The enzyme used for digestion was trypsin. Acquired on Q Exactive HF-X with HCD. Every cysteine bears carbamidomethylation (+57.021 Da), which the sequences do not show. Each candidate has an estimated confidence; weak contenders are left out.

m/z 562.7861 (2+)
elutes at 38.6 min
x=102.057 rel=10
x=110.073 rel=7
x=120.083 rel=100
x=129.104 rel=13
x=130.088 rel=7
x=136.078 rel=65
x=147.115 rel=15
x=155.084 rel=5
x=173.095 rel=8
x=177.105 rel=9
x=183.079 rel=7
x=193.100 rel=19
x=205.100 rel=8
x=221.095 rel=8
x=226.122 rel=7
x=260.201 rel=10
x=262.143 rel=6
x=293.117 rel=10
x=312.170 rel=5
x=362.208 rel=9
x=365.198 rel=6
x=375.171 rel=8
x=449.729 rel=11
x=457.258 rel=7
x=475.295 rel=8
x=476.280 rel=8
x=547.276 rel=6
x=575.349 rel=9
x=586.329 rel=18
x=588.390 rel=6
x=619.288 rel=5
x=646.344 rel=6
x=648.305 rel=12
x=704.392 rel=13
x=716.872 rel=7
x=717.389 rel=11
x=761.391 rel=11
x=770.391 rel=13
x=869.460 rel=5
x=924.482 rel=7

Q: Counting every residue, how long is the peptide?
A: A total of 10 residues.

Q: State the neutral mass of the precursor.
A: Subtract 1.00728 from the m/z and multiply the result by 2: 1123.558 Da.

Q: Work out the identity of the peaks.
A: y1 at 147.12; y2 at 260.20; y4 at 476.28; y5 at 575.35; y6 at 704.39; y8 at 924.48; y1-18 at 129.10; y1-17 at 130.09; b2-18 at 183.08; a1 at 102.06; a2 at 173.10; imm Y at 136.08

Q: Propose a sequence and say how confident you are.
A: EAGYEVTDLK, confident
Likely also present: RVSNPSEVVAVGDEVK (3+), giving b4 at 457.26; y5 at 547.28; y7 at 717.39; b7 at 770.39; b8 at 869.46